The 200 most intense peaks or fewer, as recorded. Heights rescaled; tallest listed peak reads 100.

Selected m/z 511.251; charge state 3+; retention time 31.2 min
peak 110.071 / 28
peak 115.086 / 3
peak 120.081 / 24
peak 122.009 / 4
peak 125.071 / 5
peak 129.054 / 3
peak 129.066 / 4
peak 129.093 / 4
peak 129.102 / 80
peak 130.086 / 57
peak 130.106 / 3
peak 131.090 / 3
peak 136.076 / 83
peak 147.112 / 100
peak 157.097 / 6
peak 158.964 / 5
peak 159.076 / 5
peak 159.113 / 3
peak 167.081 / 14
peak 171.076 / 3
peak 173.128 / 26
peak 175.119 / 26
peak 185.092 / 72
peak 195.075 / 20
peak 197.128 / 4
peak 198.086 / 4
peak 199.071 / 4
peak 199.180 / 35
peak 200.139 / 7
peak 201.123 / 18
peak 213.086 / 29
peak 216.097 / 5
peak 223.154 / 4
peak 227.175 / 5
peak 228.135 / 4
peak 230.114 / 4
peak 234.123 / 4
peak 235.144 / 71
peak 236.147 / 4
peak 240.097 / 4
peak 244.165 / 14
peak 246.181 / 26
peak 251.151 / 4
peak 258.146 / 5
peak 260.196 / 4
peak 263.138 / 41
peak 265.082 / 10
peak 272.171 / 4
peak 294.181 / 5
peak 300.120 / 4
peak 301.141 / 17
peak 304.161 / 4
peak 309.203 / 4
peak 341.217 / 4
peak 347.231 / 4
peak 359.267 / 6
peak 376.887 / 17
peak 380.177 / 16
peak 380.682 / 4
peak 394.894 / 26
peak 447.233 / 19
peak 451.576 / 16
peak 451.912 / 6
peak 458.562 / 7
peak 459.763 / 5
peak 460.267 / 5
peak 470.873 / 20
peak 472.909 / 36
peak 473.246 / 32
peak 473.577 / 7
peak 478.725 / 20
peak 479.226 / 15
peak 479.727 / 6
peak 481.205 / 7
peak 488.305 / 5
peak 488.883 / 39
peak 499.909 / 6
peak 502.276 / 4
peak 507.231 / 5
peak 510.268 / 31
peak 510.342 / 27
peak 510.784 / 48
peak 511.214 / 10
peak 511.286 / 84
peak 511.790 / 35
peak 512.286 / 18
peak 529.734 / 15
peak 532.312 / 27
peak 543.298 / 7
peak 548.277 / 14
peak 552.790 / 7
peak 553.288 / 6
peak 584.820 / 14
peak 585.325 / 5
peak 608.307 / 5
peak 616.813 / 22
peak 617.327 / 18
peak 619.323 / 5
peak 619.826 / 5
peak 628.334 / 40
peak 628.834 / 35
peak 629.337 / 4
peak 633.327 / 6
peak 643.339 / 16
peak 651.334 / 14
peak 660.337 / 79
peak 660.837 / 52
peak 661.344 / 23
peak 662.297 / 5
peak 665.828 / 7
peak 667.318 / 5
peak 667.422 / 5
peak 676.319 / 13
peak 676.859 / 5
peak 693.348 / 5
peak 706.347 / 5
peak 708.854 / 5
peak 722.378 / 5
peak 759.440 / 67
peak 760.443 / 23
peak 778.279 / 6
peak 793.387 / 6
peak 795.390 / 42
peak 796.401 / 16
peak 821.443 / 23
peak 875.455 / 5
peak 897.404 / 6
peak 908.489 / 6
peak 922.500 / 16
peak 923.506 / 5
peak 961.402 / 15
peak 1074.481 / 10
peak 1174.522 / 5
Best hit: DPSQRPSM[Oxidation]EEIVK (almost certain)
Modified residues: oxidation on M8
Elemental formula: C63H106N18O24S
Calculated mass: 1530.7348 Da
Explained intensity: 36%
Backbone bonds with an ion: 8 of 12
From protein: Mitogen-activated protein kinase kinase kinase 7 (MAP3K7, O43318)
Protein positions: 270-282
Species: Homo sapiens
Neutral mass: 1530.731 Da
Annotation: 129.102 y1-H2O+; 130.086 y1-NH3+; 130.106 y1-H2O+ 13C; 131.090 y1-NH3+ 13C; 147.112 y1+; 185.092 a2+; 195.075 b2-H2O+; 213.086 b2+; 246.181 y2+; 300.120 b3+; 359.267 y3+; 472.909 y12+++; 473.246 y12+++ 13C; 473.577 y12+++ 13C2; 488.305 y4+; 552.790 y9++; 553.288 y9++ 13C; 584.820 y10-CH4SO++; 585.325 y10-CH4SO++ 13C; 608.307 y10-NH3++; 616.813 y10++; 628.334 y11-CH4SO++; 628.834 y11-CH4SO++ 13C; 629.337 y11-CH4SO++ 13C2; 651.334 y11-H2O++; 660.337 y11++; 660.837 y11++ 13C; 661.344 y11++ 13C2; 676.859 y12-CH4SO++; 708.854 y12++; 897.404 b8-H2O+

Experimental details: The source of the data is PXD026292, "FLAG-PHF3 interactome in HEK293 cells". The sample analysed here came from Homo sapiens. Recorded for this sample: strain: HEK293T; material: cells (anti-FLAG immunoprecipitate); treatment: empty vector control; time: 48 h after transfection; extract: glycine eluate, trypsin digest. The digest was prepared with trypsin. Recorded with HCD fragmentation (instrument: Q Exactive).